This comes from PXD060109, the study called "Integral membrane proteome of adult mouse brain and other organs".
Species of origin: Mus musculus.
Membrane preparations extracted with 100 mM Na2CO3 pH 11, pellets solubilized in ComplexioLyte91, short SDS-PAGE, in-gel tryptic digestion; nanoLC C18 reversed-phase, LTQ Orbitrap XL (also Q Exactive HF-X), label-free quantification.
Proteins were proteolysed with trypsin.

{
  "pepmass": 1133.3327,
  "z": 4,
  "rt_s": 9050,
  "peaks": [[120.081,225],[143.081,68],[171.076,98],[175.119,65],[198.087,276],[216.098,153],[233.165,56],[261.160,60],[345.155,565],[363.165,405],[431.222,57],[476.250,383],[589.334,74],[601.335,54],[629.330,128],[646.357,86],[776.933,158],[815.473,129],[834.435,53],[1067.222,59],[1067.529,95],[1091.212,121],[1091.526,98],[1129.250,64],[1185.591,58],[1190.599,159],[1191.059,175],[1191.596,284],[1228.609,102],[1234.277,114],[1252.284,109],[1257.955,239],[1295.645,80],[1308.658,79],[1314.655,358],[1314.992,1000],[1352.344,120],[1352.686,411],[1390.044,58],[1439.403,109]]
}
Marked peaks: 175.119 is y(1) +R, 815.473 is y(6), 776.933 is y(12)^2, 834.435 is y(13)^2 +D, 1190.599 is y(18)^2, 1067.222 is y(26)^3, 1234.277 is y(31)^3, 1257.955 is y(32)^3 +A, 1295.645 is y(33)^3 +L, 1314.655 is y(34)^3 +G, 1352.344 is y(35)^3 +L, 1390.044 is y(36)^3 +L, 216.098 is b(2) +(+57.02)-GT, 363.165 is b(3) +F, 476.250 is b(4) +L, 589.334 is b(5) +L, 646.357 is b(6) +G, 1352.686 is y(21)-NH3^2, 198.087 is b(2)-H2O, 345.155 is b(3)-H2O, 233.165 is internal FL-CO, 261.160 is internal FL, 120.081 is F immonium, 1314.992 is y(34)^3 iso1
Peptide call: (+57.02)-GTFLLGLAETSLAGVANHLLDC(+57.02)FIYEDQIRPQDREELLR
Confidence: unlikely
Precursor neutral mass: 4529.302 Da